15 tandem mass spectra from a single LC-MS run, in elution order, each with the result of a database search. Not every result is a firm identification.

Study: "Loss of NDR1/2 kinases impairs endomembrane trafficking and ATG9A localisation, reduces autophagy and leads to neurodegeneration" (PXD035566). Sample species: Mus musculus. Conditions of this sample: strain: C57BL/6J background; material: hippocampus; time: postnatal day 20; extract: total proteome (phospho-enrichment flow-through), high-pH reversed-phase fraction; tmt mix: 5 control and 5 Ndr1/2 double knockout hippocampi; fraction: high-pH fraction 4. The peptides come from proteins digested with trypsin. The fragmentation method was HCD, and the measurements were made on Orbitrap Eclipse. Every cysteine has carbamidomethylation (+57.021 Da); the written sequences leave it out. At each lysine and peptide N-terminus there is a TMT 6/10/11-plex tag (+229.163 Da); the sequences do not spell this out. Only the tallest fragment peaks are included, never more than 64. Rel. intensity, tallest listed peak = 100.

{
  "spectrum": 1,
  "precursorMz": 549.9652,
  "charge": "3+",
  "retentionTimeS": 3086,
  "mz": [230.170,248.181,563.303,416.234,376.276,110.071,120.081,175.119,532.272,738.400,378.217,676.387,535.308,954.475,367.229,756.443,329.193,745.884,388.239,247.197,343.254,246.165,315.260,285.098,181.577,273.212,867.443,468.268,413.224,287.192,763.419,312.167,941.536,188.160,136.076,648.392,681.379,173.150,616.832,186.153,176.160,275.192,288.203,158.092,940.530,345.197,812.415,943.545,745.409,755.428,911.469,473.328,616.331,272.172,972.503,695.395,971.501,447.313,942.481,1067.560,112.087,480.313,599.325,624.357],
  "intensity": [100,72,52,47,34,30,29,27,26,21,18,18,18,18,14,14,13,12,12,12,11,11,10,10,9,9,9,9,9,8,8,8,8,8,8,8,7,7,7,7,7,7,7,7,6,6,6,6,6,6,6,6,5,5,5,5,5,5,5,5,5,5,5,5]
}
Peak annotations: y1 = 175.119; y2 = 272.172; y3 = 329.193; y8 = 755.428; y8++ = 378.217; y10 = 971.501; y12++ = 616.331; b1 = 287.192; b2 = 416.234; b3 = 563.303; b4 = 676.387; b5 = 763.419; y1-NH3 = 158.092; y3-NH3 = 312.167; y4-NH3 = 468.268; y6-NH3 = 624.357; y7-NH3 = 681.379; y8-NH3 = 738.400; y9-NH3 = 867.443; y10-NH3 = 954.475; y11-NH3 = 1067.560; b5-H2O = 745.409; a2 = 388.239; a3 = 535.308; a4 = 648.392; imm R-NH3 = 112.087; imm F = 120.081; tag ion = 230.170; y12++ 13C = 616.832; y10 13C = 972.503
Candidate: GEFLSEGGGVRGPR isolated at M+1
Confidence: 99%
Modified residues: only the fixed ones
Elemental formula: C68[13C]4H116N21[15N]O22
Intensity explained: 55%
Observed mass: 1646.874 Da (M+1 peak)

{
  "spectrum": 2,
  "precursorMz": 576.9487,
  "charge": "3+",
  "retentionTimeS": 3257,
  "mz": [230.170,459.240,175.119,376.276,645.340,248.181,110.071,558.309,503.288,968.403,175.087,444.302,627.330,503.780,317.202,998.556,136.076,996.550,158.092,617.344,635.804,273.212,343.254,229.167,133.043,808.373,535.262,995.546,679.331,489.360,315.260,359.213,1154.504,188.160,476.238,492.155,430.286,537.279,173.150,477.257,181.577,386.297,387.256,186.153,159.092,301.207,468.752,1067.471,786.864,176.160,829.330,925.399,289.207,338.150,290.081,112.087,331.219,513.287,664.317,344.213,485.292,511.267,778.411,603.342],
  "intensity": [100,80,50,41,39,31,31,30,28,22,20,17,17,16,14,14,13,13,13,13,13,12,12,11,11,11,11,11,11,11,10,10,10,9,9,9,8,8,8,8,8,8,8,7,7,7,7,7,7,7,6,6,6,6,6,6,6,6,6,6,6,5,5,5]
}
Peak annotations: y1 = 175.119; y2 = 331.219; y9++ = 635.804; b2 = 344.213; b3 = 459.240; b4 = 558.309; b5 = 645.340; y1-NH3 = 158.092; y3-NH3 = 477.257; y4-NH3 = 679.331; y5-NH3 = 808.373; y6-NH3 = 968.403; y7-NH3 = 1067.471; y8-NH3 = 1154.504; b5-H2O = 627.330; a5 = 617.344; CEW[+15.9949] internal = 492.155; imm R-NH3 = 112.087; imm C(cam) = 133.043; imm Y = 136.076; imm W = 159.092; tag ion = 230.170
Candidate: GGDVSVCEW[+15.9949]YRR
Confidence: 75%
Observed mass: 1727.824 Da

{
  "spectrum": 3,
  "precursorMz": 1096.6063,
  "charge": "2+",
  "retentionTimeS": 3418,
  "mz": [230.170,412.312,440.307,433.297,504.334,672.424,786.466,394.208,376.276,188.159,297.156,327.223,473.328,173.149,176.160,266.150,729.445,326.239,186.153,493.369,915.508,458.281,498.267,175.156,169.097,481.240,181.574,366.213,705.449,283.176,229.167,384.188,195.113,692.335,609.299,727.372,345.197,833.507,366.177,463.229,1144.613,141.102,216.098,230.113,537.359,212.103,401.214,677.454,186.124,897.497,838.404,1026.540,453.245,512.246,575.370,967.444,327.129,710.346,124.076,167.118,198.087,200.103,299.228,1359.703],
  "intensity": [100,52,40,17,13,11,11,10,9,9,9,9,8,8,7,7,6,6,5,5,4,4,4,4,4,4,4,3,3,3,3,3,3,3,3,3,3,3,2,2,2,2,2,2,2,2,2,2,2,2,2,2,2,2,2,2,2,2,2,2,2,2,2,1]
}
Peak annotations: y1 = 376.276; y2 = 433.297; y3 = 504.334; y4 = 575.370; y5 = 672.424; y6 = 729.445; y7 = 786.466; y8 = 915.508; y10 = 1144.613; y12 = 1359.703; b1 = 327.223; b2 = 440.307; b3 = 537.359; b5 = 705.449; b6 = 833.507; y8-H2O = 897.497; y9-NH3 = 1026.540; a1 = 299.228; a2 = 412.312; a5 = 677.454; PA-CO internal = 141.102; PP-CO internal = 167.118; PA internal = 169.097; PP internal = 195.113; QS-H2O internal = 198.087; AQ internal = 200.103; GGP internal = 212.103; QS internal = 216.098; QT internal = 230.113; PPA internal = 266.150; PAQ internal = 297.156; PAQS internal = 384.188; PPAQ internal = 394.208; PPAQS internal = 481.240; PAQSQ internal = 512.246; PPAQSQ internal = 609.299; tag ion = 230.170
Candidate: PLPPAQSQTQEGGPAAGK
Confidence: 99%
Modified residues: only the fixed ones
Elemental formula: C90[13C]8H160N24[15N]2O30
Intensity explained: 78%
Observed mass: 2191.198 Da

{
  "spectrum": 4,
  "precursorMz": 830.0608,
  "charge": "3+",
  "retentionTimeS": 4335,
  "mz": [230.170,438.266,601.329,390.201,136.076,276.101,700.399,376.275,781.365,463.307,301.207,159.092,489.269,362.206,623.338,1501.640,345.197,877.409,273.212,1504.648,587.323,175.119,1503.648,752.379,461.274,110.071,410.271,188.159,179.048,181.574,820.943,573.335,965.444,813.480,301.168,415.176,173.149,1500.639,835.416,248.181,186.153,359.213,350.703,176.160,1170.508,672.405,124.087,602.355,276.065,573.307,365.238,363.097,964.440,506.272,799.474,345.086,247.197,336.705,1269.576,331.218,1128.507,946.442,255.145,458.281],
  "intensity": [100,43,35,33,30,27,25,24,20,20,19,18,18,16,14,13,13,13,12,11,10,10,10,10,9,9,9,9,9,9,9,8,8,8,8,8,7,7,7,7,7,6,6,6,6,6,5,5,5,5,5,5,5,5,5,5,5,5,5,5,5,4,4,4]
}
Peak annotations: y1 = 376.275; y2 = 463.307; y3 = 623.338; y4 = 752.379; b1 = 301.207; b2 = 438.266; b3 = 601.329; b3++ = 301.168; b4 = 700.399; b4++ = 350.703; b5 = 813.480; y5-CH4SO = 835.416; a1 = 273.212; a2 = 410.271; a3 = 573.335; a4 = 672.405; imm H = 110.071; imm Y = 136.076; imm W = 159.092; tag ion = 230.170
Candidate: AHYVLSGSWDDQM[+15.9949]ECSK isolated at M+1
Confidence: 75%
Could also be: AHYVLSGSW[+15.9949]DDQMECSK isolated at M+1, 25%
Observed mass: 2487.161 Da (M+1 peak)

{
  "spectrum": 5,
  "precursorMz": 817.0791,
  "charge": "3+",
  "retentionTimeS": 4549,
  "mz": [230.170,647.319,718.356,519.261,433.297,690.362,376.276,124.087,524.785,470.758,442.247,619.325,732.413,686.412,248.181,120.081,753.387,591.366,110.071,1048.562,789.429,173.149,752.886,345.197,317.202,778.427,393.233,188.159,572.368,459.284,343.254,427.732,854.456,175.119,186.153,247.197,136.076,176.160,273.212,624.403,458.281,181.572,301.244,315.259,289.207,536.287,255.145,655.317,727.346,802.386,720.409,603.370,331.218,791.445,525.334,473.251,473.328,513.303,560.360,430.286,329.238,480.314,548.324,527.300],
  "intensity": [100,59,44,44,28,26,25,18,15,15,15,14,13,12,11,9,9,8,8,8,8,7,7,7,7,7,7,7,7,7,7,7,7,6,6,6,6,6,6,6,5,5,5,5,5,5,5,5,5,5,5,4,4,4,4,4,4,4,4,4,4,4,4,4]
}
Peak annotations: y1 = 376.276; y2 = 433.297; y4 = 591.366; y5 = 720.409; y6 = 791.445; b7 = 1048.562; b7++ = 524.785; b3-NH3 = 525.334; b4-NH3 = 624.403; imm F = 120.081; imm Y = 136.076; tag ion = 230.170
Candidate: GRVVYEN[+0.9840]GVFM[+15.9949]CAEGTGK
Confidence: 85%
Modified residues: deamidation on N7 and oxidation on M11
Elemental formula: C100[13C]8H171N25[15N]2O33S2
Intensity explained: 30%
Observed mass: 2448.215 Da

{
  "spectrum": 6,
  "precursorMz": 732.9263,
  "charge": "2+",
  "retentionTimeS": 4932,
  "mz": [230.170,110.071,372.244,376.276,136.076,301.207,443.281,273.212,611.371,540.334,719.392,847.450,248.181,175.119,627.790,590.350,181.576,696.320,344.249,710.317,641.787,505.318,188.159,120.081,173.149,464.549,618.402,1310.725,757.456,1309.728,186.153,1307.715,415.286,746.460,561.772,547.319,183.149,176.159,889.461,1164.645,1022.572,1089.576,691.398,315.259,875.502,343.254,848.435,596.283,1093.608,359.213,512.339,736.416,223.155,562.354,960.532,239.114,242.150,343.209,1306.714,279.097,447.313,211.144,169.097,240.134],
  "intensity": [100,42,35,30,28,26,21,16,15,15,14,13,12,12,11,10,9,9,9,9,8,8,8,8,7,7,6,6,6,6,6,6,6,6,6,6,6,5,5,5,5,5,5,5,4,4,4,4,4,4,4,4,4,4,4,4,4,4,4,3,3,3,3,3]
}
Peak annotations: y1 = 376.276; y2 = 505.318; y3 = 618.402; y4 = 746.460; y5 = 875.502; y6 = 1022.572; y7 = 1093.608; y8 = 1164.645; b1 = 301.207; b2 = 372.244; b3 = 443.281; b4 = 590.350; b5 = 719.392; b6 = 847.450; b7 = 960.532; b8 = 1089.576; a1 = 273.212; a2 = 344.249; a3 = 415.286; a4 = 562.354; a5 = 691.398; imm F = 120.081; tag ion = 230.170
Candidate: AAAFEQLQ[+0.9840]K
Confidence: 99%
Modified residues: deamidation on Q8
Elemental formula: C61[13C]8H111N13[15N]2O19
Intensity explained: 52%
Observed mass: 1463.838 Da

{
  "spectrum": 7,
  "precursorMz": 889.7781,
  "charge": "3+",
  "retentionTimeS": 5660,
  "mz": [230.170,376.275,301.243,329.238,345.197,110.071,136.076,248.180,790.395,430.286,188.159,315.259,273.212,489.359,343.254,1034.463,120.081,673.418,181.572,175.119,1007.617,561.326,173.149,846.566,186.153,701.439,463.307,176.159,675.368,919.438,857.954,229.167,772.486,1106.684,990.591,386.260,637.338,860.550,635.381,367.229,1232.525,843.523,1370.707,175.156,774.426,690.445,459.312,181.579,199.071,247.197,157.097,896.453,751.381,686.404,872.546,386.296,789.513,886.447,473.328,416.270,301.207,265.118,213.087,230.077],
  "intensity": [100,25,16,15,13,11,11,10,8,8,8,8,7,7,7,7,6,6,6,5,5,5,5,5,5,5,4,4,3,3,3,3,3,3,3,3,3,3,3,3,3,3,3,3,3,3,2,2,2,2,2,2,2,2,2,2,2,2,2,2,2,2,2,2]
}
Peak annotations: y1 = 376.275; y4 = 690.445; y5 = 789.513; y6 = 860.550; y7 = 1007.617; y8 = 1106.684; y9++ = 635.381; b1 = 329.238; b2 = 430.286; b3 = 561.326; b4 = 675.368; b5 = 790.395; b6 = 919.438; b7 = 1034.463; y4-NH3 = 673.418; y5-NH3 = 772.486; y6-NH3 = 843.523; y7-NH3 = 990.591; b9-CH4SO = 1232.525; a1 = 301.243; imm F = 120.081; imm Y = 136.076; tag ion = 230.170
Candidate: VTMNDEDM[+15.9949]DTYVFAVGTRK isolated at M+1
Confidence: 99%
Modified residues: oxidation on M8
Elemental formula: C109[13C]8H186N26[15N]2O38S2
Intensity explained: 59%
Observed mass: 2666.312 Da (M+1 peak)

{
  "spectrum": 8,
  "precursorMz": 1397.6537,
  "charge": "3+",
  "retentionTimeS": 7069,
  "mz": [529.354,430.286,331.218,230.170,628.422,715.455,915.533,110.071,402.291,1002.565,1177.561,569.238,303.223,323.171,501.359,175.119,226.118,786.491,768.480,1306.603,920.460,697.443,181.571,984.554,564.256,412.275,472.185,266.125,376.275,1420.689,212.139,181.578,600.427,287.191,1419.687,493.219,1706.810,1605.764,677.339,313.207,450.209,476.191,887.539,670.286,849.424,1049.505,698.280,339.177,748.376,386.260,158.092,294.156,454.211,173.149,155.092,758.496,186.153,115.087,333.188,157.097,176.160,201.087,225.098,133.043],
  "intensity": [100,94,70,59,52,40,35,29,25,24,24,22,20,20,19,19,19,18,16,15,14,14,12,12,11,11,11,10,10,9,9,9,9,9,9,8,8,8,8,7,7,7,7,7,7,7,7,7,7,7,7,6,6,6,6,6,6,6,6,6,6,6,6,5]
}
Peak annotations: y1 = 175.119; y3 = 333.188; y4 = 493.219; y5 = 564.256; y6 = 677.339; y6++ = 339.177; y7 = 748.376; y8 = 849.424; y9 = 920.460; y10 = 1049.505; y12 = 1177.561; y13 = 1306.603; y14 = 1419.687; y15 = 1605.764; y16 = 1706.810; b1 = 331.218; b2 = 430.286; b3 = 529.354; b4 = 628.422; b5 = 715.455; b6 = 786.491; b7 = 915.533; b8 = 1002.565; y1-NH3 = 158.092; y4-NH3 = 476.191; b2-H2O = 412.275; b5-H2O = 697.443; b6-H2O = 768.480; b8-H2O = 984.554; a1 = 303.223; a2 = 402.291; a3 = 501.359; a4 = 600.427; a6 = 758.496; a7 = 887.539; AE internal = 201.087; SH internal = 225.098; PQ internal = 226.118; HQ internal = 266.125; PPQ internal = 323.171; PSHQ internal = 450.209; PPQM internal = 454.211; PQMD internal = 472.185; PPQMD internal = 569.238; PPQMDE internal = 698.280; imm H = 110.071; imm C(cam) = 133.043; tag ion = 230.170; y14 13C = 1420.689
Candidate: TVVVSAESPPQMDESSCPSHQTWLEGAEATALACSAR isolated at M+2
Confidence: 98%
Modified residues: only the fixed ones
Elemental formula: C172[13C]4H279N48[15N]O63S3
Intensity explained: 89%
Observed mass: 4189.939 Da (M+2 peak)

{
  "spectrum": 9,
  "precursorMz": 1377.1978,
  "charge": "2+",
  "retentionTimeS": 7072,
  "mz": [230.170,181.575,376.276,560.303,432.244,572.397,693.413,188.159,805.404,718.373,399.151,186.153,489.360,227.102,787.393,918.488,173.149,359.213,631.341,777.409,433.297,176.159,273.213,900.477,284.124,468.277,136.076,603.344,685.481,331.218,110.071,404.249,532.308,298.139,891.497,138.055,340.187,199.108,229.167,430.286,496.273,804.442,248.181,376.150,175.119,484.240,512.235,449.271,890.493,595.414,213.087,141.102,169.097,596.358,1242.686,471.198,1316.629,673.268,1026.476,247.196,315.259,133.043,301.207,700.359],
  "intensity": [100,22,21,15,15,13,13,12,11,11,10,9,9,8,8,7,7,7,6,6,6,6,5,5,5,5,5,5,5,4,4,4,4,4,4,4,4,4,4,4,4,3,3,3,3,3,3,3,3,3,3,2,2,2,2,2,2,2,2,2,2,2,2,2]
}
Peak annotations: y1 = 376.276; y2 = 489.360; b1 = 432.244; b2 = 560.303; b3 = 631.341; b4 = 718.373; b5 = 805.404; b6 = 918.488; b10 = 1316.629; y3-CH4SO = 572.397; y4-CH4SO = 685.481; b4-H2O = 700.359; b5-H2O = 787.393; b6-H2O = 900.477; a1 = 404.249; a2 = 532.308; a3 = 603.344; a5 = 777.409; a6 = 890.493; PAD internal = 284.124; PADD internal = 399.151; PADDL internal = 512.235; imm C(cam) = 133.043; tag ion = 230.170
Candidate: W[+15.9949]QASSLPADDLCTENAIM[+15.9949]LK
Confidence: 40%
Observed mass: 2752.381 Da

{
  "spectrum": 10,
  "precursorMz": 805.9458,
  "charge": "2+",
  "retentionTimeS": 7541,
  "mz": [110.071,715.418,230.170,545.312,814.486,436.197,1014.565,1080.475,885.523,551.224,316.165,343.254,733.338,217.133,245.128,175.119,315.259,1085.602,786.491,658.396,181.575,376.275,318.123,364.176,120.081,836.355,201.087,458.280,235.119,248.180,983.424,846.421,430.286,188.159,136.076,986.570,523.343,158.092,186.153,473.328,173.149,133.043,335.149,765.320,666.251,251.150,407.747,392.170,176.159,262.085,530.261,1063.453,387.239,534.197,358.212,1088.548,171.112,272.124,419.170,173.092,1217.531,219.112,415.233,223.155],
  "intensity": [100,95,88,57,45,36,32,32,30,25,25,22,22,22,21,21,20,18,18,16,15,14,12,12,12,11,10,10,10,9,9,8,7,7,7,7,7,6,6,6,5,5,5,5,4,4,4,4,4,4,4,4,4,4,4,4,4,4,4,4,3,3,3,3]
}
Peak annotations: y1 = 376.275; y2 = 523.343; b1 = 343.254; b2 = 458.280; b4 = 733.338; b5 = 846.421; b7 = 1088.548; a1 = 315.259; a2 = 430.286; imm F = 120.081; imm C(cam) = 133.043; tag ion = 230.170
Candidate: IDCN[+0.9840]LLEFK
Confidence: 75%
Observed mass: 1609.877 Da

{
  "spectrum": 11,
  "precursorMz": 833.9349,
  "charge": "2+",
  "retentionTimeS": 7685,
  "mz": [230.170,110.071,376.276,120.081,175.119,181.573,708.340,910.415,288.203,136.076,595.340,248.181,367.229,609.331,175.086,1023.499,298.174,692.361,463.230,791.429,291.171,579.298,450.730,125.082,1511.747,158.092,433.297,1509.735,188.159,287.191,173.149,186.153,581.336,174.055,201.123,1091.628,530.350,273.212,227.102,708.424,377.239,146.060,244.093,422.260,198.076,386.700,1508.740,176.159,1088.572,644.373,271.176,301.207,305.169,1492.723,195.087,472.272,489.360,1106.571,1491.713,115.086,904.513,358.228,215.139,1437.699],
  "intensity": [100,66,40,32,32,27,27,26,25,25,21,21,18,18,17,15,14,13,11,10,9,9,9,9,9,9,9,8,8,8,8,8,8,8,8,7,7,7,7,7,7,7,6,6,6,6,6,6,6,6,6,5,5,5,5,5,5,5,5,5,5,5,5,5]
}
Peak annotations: y1 = 175.119; y2 = 288.203; y5 = 644.373; y8 = 1088.572; b1 = 287.191; b3 = 579.298; b4 = 708.340; b5 = 910.415; b6 = 1023.499; y1-NH3 = 158.092; y2-NH3 = 271.176; a2 = 422.260; imm Y = 136.076; tag ion = 230.170
Candidate: GYEEW[+15.9949]LLNEIR
Confidence: 75%
Observed mass: 1665.855 Da

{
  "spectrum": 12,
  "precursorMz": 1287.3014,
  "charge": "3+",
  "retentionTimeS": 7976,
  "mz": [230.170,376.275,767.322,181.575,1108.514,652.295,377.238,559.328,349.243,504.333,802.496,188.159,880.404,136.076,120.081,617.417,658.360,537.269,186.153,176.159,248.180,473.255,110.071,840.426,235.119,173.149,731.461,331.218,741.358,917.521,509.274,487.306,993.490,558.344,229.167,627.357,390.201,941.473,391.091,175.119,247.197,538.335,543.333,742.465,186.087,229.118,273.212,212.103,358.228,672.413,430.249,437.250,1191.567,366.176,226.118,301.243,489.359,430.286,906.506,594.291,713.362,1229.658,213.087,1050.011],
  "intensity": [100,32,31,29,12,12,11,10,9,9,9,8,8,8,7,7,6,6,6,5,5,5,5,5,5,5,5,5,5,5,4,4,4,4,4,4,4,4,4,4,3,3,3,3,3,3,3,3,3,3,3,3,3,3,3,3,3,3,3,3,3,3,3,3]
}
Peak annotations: y1 = 376.275; y2 = 504.333; y3 = 617.417; y4 = 731.461; y5 = 802.496; y6 = 917.521; b1 = 377.238; b2 = 537.269; b3 = 652.295; b4 = 767.322; b5 = 880.404; b6 = 993.490; b7 = 1108.514; y2-NH3 = 487.306; a1 = 349.243; a2 = 509.274; GPG internal = 212.103; PAG internal = 226.118; PGPGG internal = 366.176; CDD internal = 391.091; imm F = 120.081; imm Y = 136.076; tag ion = 230.170
Candidate: FCDDILDSYFRPGPGGVSPAGQEM[+15.9949]VDANLQK isolated at M+2
Confidence: 45%
Could also be: FCDDILDSYFRPGP[+15.9949]GGVSPAGQEMVDANLQK isolated at M+2, 20%; FCDDILDSYFRP[+15.9949]GPGGVSPAGQEMVDANLQK isolated at M+2, 20%
Observed mass: 3858.882 Da (M+2 peak)

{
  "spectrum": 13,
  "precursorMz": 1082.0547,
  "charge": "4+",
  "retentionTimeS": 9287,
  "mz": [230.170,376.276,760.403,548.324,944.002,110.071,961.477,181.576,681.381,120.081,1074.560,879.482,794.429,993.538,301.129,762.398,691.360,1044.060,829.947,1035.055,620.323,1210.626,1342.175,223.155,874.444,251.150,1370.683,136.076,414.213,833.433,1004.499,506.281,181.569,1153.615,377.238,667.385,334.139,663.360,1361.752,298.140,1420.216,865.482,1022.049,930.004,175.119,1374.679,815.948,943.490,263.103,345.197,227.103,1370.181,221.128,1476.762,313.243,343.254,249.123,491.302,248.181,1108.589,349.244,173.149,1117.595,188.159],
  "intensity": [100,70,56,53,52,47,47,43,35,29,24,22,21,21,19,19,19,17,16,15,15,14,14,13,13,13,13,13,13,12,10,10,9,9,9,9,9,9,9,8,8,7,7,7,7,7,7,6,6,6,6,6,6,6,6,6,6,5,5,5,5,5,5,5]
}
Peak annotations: y1 = 376.276; y2 = 491.302; y3 = 548.324; y5 = 760.403; y6 = 874.444; y7 = 961.477; y8 = 1074.560; y10 = 1374.679; b1 = 377.238; b2 = 506.281; b3 = 620.323; b4 = 691.360; b5 = 762.398; b6 = 833.433; b8 = 1004.499; b9 = 1361.752; b9++ = 681.381; b11++ = 794.429; b12++ = 829.947; b13++ = 879.482; b14++ = 944.002; b15++ = 993.538; b16++ = 1044.060; b17++ = 1117.595; b19++ = 1210.626; b22++ = 1370.181; b16-H2O++ = 1035.055; b17-H2O++ = 1108.589; a1 = 349.244; a4 = 663.360; TF-CO internal = 221.128; HI-CO internal = 223.155; PE internal = 227.103; TF internal = 249.123; HI internal = 251.150; DF internal = 263.103; PEA internal = 298.140; YH internal = 301.129; FAD internal = 334.139; LYH internal = 414.213; imm H = 110.071; imm F = 120.081; imm Y = 136.076; tag ion = 230.170; b22++ 13C = 1370.683
Candidate: FENAAAGNKPEAVEVTFADFDGVLYHISNPN[+0.9840]GDK
Confidence: 99%
Modified residues: deamidation on N31
Elemental formula: C186[13C]12H297N44[15N]3O61
Intensity explained: 84%
Observed mass: 4324.190 Da

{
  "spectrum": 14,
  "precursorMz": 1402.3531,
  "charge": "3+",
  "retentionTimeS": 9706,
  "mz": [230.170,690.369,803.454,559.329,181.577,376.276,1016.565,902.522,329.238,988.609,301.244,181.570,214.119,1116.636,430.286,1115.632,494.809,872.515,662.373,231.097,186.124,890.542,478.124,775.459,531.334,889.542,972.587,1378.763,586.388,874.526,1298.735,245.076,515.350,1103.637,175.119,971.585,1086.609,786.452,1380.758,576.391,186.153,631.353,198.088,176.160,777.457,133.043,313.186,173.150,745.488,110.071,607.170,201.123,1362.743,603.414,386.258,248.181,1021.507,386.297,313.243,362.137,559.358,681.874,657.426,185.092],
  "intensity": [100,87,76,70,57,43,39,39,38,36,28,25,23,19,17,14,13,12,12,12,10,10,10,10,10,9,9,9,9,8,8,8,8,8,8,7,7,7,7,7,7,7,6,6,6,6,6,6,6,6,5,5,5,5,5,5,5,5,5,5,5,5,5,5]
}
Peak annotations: y1 = 376.276; y3 = 603.414; y5 = 745.488; y7 = 889.542; y8 = 988.609; y8++ = 494.809; y9 = 1103.637; y11 = 1378.763; b1 = 329.238; b2 = 430.286; b3 = 559.329; b4 = 690.369; b5 = 803.454; b6 = 902.522; b7 = 1016.565; b8 = 1115.632; y2-NH3 = 515.350; y3-NH3 = 586.388; y4-NH3 = 657.426; y7-NH3 = 872.515; y8-NH3 = 971.585; y9-NH3 = 1086.609; a1 = 301.244; a3 = 531.334; a4 = 662.373; a5 = 775.459; a6 = 874.526; VN-CO internal = 186.124; LS internal = 201.123; VN internal = 214.119; TE internal = 231.097; DE internal = 245.076; VNV internal = 313.186; TEM internal = 362.137; CSDD internal = 478.124; imm C(cam) = 133.043; tag ion = 230.170; y7 13C = 890.542; y8-NH3 13C = 972.587; b8 13C = 1116.636
Candidate: VTEMLVNVLSICSDDELM[+15.9949]TEGEDQFDVGSAAARK isolated at M+1
Confidence: 90%
Modified residues: oxidation on M18
Elemental formula: C171[13C]8H293N43[15N]2O64S3
Intensity explained: 80%
Observed mass: 4204.037 Da (M+1 peak)

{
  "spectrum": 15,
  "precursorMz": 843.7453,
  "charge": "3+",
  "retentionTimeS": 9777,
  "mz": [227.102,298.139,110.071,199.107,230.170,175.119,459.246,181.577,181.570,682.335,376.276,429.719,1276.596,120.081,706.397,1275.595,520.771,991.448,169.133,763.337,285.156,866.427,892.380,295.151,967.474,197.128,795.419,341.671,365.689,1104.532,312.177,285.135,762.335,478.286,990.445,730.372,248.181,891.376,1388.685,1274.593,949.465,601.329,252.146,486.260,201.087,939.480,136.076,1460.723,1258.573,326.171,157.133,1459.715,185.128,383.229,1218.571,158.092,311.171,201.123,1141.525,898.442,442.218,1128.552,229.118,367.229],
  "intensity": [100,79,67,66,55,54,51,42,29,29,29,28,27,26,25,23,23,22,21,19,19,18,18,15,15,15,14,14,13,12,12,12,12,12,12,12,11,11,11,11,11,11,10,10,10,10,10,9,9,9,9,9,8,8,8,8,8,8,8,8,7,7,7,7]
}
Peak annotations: y1 = 175.119; y7 = 898.442; y9 = 1141.525; b1 = 367.229; b4 = 682.335; b4++ = 341.671; b5 = 795.419; b8 = 1128.552; y1-NH3 = 158.092; imm H = 110.071; imm F = 120.081; imm Y = 136.076; tag ion = 230.170
Candidate: HAEDIFGELFNEANN[+0.9840]FYIR
Confidence: 40%
Could also be: HAEDIFGELFNEAN[+0.9840]NFYIR, 35%
Observed mass: 2528.214 Da